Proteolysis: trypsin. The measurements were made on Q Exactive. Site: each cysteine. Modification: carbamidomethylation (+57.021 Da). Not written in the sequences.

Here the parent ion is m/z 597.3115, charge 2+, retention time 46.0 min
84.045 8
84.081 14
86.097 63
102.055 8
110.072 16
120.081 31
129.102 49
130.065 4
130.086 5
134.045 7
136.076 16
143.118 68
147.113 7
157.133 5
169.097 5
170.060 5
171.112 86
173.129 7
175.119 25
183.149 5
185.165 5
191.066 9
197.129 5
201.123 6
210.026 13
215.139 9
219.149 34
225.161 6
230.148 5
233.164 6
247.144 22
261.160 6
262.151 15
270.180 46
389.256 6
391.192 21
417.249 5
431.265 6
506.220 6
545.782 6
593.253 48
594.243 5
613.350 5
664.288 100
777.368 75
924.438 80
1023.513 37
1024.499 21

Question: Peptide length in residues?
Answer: 11 residues.

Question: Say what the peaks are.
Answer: imm(E-H2O) at 84.045 | imm(L/I) at 86.097 | imm(E) at 102.055 | imm(F) at 120.081 | a2 at 143.118 | b2 at 171.112 | y1 at 175.119 | int VF-CO at 219.149 | int FL-CO at 233.164 | int VF at 247.144 | int FL at 261.160 | y2 at 262.151 | b3 at 270.180 | a4 at 389.256 | y3 at 391.192 | b4 at 417.249 | int VFLA at 431.265 | y4 at 506.220 | y5 at 593.253 | y6 at 664.288 | y7 at 777.368 | y8 at 924.438 | y9 at 1023.513

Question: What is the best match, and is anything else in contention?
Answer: AVVFLASDESR (confidence 99%)

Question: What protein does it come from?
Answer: Short-chain dehydrogenase (RAM_40385, A0A9R0UD32), residues 221 to 231.

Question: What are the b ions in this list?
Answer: b2, b3 and b4.